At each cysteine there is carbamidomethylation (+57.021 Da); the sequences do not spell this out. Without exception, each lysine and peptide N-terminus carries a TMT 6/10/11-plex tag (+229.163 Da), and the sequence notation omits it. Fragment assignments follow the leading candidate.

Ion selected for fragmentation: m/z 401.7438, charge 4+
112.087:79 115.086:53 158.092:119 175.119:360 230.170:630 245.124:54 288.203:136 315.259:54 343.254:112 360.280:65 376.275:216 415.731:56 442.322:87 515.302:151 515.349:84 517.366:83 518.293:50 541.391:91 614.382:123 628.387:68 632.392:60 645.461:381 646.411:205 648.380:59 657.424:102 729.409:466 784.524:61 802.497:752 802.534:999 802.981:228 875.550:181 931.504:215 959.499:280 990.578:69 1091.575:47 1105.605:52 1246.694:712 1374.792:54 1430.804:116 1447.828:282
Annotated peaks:
376.28  y1 +K
645.46  y3 +LR
875.55  y5 +TE
990.58  y6 +D
1105.61  y7 +D
343.25  b1 +L
614.38  b3 +RD
729.41  b4 +D
415.73  b5(2+) +T
959.50  b6 +E
515.35  y2-NH3
315.26  a1
931.50  a6
112.09  R-NH3 immonium
230.17  intact tag
Putative peptide: LRDDTELRK - 0.99
Mods: only the fixed ones | Chemical formula: C63[13C]8H124N18[15N]2O21 | Monoisotopic mass: 1602.9459 Da | Error: +0.1 ppm | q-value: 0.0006 | Protein's organism: Homo sapiens

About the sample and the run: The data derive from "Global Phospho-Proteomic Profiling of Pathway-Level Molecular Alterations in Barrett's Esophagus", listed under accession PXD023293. The sample under study is from Homo sapiens. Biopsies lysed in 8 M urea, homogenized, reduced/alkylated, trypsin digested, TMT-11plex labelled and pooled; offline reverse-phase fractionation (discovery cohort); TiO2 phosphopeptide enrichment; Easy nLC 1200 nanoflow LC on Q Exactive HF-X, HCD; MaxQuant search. Experimental condition: material: esophageal biopsy; multiplexed: Barrett's esophagus, paired adjacent normal and non-Barrett's control biopsies. Enzyme used for proteolysis: trypsin. Instrument = Q Exactive HF-X. Fragments with a clear isotope pattern were recalculated as singly charged ions.